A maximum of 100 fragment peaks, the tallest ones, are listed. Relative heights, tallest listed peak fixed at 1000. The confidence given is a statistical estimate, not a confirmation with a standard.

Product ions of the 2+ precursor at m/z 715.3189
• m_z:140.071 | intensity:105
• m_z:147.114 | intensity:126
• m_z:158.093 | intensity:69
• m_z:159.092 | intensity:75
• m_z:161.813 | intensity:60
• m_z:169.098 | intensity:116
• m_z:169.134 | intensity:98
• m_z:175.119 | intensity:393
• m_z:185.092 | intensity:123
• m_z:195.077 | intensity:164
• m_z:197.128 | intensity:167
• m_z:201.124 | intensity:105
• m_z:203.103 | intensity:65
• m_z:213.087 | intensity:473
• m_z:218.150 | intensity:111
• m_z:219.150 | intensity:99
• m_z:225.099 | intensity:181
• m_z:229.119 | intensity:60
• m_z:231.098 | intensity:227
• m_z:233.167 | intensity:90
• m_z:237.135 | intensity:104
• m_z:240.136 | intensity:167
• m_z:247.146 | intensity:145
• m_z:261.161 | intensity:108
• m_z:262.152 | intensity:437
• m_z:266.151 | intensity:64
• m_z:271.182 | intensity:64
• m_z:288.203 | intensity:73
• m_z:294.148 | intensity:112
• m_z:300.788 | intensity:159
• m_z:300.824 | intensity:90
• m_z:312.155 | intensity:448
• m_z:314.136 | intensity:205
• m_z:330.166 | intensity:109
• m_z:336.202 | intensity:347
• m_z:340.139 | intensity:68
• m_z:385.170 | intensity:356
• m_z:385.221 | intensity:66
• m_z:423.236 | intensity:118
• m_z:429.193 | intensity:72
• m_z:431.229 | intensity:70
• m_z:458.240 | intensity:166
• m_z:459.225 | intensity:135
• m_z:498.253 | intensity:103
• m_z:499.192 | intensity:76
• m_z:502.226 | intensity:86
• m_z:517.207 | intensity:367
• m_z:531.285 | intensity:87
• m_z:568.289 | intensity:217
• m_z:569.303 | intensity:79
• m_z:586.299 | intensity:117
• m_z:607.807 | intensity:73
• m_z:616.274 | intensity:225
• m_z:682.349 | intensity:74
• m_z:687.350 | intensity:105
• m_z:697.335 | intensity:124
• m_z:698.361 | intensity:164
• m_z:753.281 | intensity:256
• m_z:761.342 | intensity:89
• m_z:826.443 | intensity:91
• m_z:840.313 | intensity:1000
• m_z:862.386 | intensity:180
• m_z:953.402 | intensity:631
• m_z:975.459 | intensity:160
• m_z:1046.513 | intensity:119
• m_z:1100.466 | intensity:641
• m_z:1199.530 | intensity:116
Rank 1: ETVFLSC(+57.02)SEDSR (confidence 0.99)
PTMs: carbamidomethylation on C7
Calculated mass: 1428.6191 Da
Precursor mass error: +2.9 ppm
Bonds covered: 7 of 11
Protein: Methylosome protein WDR77 (Wdr77, Q4QR85)
Taxon: Rattus norvegicus
Measured neutral mass: 1428.623 Da
Order not shown by the fragments: E1-T2, C7-D10
Interpreted peaks:
  158.093 y1-NH3
  175.119 y1
  201.124 int. TV
  203.103 a2
  213.087 b2-H2O
  219.150 int. VF-CO
  231.098 b2
  233.167 int. FL-CO
  247.146 int. VF
  261.161 int. FL
  262.152 y2
  312.155 b3-H2O
  330.166 b3
  459.225 b4-H2O
  753.281 y6
  840.313 y7
  953.402 y8
  1100.466 y9
  1199.530 y10
Probable co-eluting peptide: TDPAALTDDEINR, 2+, precursor 715.84. Ions: b3 314.136, b4 385.170, y4 531.285, y6 761.342, y7 862.386, y9 1046.513

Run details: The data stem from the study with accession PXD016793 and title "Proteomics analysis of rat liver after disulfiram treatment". In terms of species, the sample is from Rattus norvegicus. Experimental condition: strain: Sprague-Dawley; material: liver; treatment: none (standard diet alone); dose: 0 mg/kg body weight; medium: standard diet; time: 12 weeks. The peptides come from proteins digested with trypsin. The mass spectrometer used was Q Exactive, with HCD as the fragmentation method.